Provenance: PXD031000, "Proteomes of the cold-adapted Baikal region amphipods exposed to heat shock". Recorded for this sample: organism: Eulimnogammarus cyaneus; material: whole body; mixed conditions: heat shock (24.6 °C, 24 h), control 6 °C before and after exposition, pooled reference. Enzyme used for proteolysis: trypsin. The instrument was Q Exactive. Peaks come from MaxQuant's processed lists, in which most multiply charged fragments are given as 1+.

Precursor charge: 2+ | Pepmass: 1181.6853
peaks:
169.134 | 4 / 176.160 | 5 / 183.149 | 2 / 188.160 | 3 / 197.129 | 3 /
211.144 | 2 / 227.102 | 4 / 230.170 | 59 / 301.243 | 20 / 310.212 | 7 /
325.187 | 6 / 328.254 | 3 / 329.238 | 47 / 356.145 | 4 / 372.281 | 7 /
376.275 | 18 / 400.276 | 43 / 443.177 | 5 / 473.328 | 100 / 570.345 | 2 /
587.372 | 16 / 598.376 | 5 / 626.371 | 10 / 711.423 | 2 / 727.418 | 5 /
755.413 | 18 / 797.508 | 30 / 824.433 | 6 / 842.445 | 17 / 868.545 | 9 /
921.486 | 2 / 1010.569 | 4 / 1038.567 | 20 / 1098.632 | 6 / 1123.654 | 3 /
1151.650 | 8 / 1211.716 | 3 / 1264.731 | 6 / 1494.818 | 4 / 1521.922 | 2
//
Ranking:
1) [TMT6plex]-VAPEESPVLLTEAPLNPK[TMT6plex] | 99%
Modified residues: a TMT 6/10/11-plex tag on the N-terminus and a TMT 6/10/11-plex tag on K18
Chemical formula: C102[13C]8H182N22[15N]2O32
Precursor error: -0.0 ppm
Explained intensity: 97%
Backbone bonds with an ion: 13 of 17
Measured neutral mass: 2361.356 Da
Order not shown by the fragments: P3-E4, P7-V8, T11-E12, P14-L15
Marked peaks: 376.275 y1 +K[TMT6plex] | 473.328 y2 +P | 587.372 y3 +N | 797.508 y5 +PL | 868.545 y6 +A | 1098.632 y8 +TE | 1211.716 y9 +L | 329.238 b1 +[TMT6plex]-V | 400.276 b2 +A | 626.371 b4 +PE | 755.413 b5 +E | 842.445 b6 +S | 1038.567 b8 +PV | 1151.650 b9 +L | 1264.731 b10 +L | 1494.818 b12 +TE | 570.345 y3-NH3 | 824.433 b6-H2O | 921.486 b7-H2O | 301.243 a1 | 372.281 a2 | 598.376 a4 | 727.418 a5 | 1010.569 a8 | 1123.654 a9 | 169.134 int. PV-CO | 183.149 int. PL-CO | 197.129 int. PV | 211.144 int. PL | 227.102 int. PE | 310.212 int. PVL | 325.187 int. PLN | 356.145 int. PEE | 443.177 int. PEES | 230.170 whole tag